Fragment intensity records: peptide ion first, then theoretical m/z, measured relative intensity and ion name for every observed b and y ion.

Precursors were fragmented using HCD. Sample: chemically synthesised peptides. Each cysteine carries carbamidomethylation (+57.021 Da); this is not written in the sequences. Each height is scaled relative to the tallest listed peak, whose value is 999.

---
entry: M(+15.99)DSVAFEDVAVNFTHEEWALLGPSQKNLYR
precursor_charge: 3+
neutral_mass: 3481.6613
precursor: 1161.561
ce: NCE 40
mz_array: [175.119,263.070,338.182,350.102,449.170,451.266,503.277,520.207,531.788,565.309,693.404,821.463,908.495,1005.548,1062.569,1175.653,1201.616,1288.737,1359.774,1545.854,1674.896]
intensity_array: [175,999,55,339,53,46,34,70,64,93,75,47,44,258,699,301,40,215,256,181,103]
label: ["y1","b2","y2","b3","b4","y3","y8(2+)","b5","y9(2+)","y4","y5","y6","y7","y8","y9","y10","y20(2+)","y11","y12","y13","y14"]

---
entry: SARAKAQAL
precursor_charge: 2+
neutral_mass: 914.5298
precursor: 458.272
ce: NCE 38
mz_array: [132.102,159.076,203.139,293.177,315.178,357.206,386.215,392.725,514.310,585.347,713.405]
intensity_array: [905,286,508,764,492,323,624,133,987,999,717]
label: ["y1","b2","y2","b6(2+)","b3","b7(2+)","b4","b8(2+)","b5","b6","b7"]

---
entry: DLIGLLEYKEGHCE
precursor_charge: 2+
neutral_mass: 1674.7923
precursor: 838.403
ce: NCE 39
mz_array: [148.060,229.118,308.091,342.202,399.224,445.150,461.690,502.171,512.308,582.753,631.214,667.806,759.309,922.372,1051.415,1164.499,1277.583,1334.604]
intensity_array: [34,999,441,234,621,402,29,326,95,17,250,13,267,255,139,129,25,78]
label: ["y1","b2","y2","b3","b4","y3","y7(2+)","y4","b5","y9(2+)","y5","y11(2+)","y6","y7","y8","y9","y10","y11"]

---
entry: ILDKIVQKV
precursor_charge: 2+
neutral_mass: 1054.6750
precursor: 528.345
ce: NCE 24
mz_array: [118.086,227.175,246.181,342.202,374.240,415.261,469.805,470.297,471.803,473.308,583.381,586.392,682.450,714.487,810.508,829.514,942.598]
intensity_array: [423,462,450,177,132,488,601,575,539,299,161,300,394,188,700,999,152]
label: ["y1","b2","y2","b3","y3","y7(2+)","b8(2+)","b4","y8(2+)","y4","b5","y5","b6","y6","b7","y7","y8"]

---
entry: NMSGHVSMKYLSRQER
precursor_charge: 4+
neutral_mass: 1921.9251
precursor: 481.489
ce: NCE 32
mz_array: [175.119,246.091,264.105,333.123,338.180,394.722,404.217,432.220,433.228,466.250,476.254,511.937,530.944,540.301,559.955,603.635,605.822,649.338,675.353,698.872,767.401,795.912,839.428]
intensity_array: [168,88,65,16,37,95,22,22,61,43,402,474,315,190,950,158,148,999,18,720,49,35,41]
label: ["y1","b2","b5(2+)","b3","y5(2+)","y6(2+)","y9(3+)","y3","y10(3+)","y11(3+)","y7(2+)","y12(3+)","y13(3+)","y8(2+)","y14(3+)","y15(3+)","y9(2+)","y10(2+)","y5","y11(2+)","y12(2+)","y13(2+)","y14(2+)"]

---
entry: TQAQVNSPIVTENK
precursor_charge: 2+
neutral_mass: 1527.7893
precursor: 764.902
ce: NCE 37
mz_array: [147.113,230.114,261.156,301.151,390.198,429.209,491.246,528.278,590.314,642.321,703.398,729.353,800.451,887.483,939.489,1001.526,1100.595,1228.653,1299.690]
intensity_array: [48,999,275,410,83,136,525,45,304,5,29,12,330,137,7,207,123,28,73]
label: ["y1","b2","y2","b3","y3","b4","y4","b5","y5","b6","y6","b7","y7","y8","b9","y9","y10","y11","y12"]

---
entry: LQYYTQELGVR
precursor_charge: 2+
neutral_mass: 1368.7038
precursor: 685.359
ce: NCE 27
mz_array: [175.119,242.150,274.187,331.209,351.201,401.725,405.213,444.293,483.256,564.788,568.277,573.336,628.817,669.324,701.394,797.383,802.442,926.425,965.505,1039.510,1096.531,1128.568,1195.599,1256.627]
intensity_array: [57,999,18,128,3,13,212,87,12,33,19,93,31,12,135,4,347,9,383,4,2,908,2,10]
label: ["y1","b2","y2","y3","y6(2+)","y7(2+)","b3","y4","y8(2+)","y9(2+)","b4","y5","y10(2+)","b5","y6","b6","y7","b7","y8","b8","b9","y9","b10","y10"]

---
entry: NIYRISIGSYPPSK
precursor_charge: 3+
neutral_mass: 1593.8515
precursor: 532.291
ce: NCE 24
mz_array: [147.113,214.629,228.134,234.145,274.153,296.160,330.695,331.198,339.676,368.187,374.211,424.729,428.250,430.753,502.780,547.299,591.314,602.838,660.383,678.346,684.370,735.367,740.912,747.415,848.451,860.499,935.483,1004.552]
intensity_array: [21,9,95,5,8,11,6,27,8,18,41,17,248,7,7,18,61,32,28,78,999,280,52,97,38,35,18,19]
label: ["y1","y4(2+)","b2","y2","b4(2+)","y5(2+)","b5(2+)","y3","y6(2+)","y7(2+)","b6(2+)","y8(2+)","y4","b7(2+)","b9(2+)","b4","y5","y11(2+)","b5","y6","y12(2+)","y7","y13(2+)","b6","y8","b7","y9","b9"]

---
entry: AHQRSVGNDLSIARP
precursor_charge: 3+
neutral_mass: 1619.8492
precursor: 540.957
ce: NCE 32
mz_array: [116.071,209.103,228.650,247.135,272.166,272.172,290.651,328.708,337.162,340.185,343.209,368.696,425.718,456.293,483.231,493.263,539.773,543.325,580.295,583.289,639.831,642.855,656.409,675.350,679.363,706.884,736.385,753.400,771.436,775.413,850.428,885.479,942.500,965.455,1041.569,1078.539,1128.601,1165.571]
intensity_array: [41,500,13,20,35,35,61,12,38,105,208,66,115,279,826,19,130,999,32,66,7,98,248,5,38,793,49,30,94,58,40,27,89,180,13,13,16,10]
label: ["y1","b2","y4(2+)","b4(2+)","y5(2+)","y2","b5(2+)","y6(2+)","b3","b6(2+)","y3","b7(2+)","b8(2+)","y4","b9(2+)","b4","b10(2+)","y5","b5","b11(2+)","b12(2+)","y12(2+)","y6","b13(2+)","b6","y13(2+)","b7","b14(2+)","y7","y14(2+)","b8","y8","y9","b9","y10","b10","y11","b11"]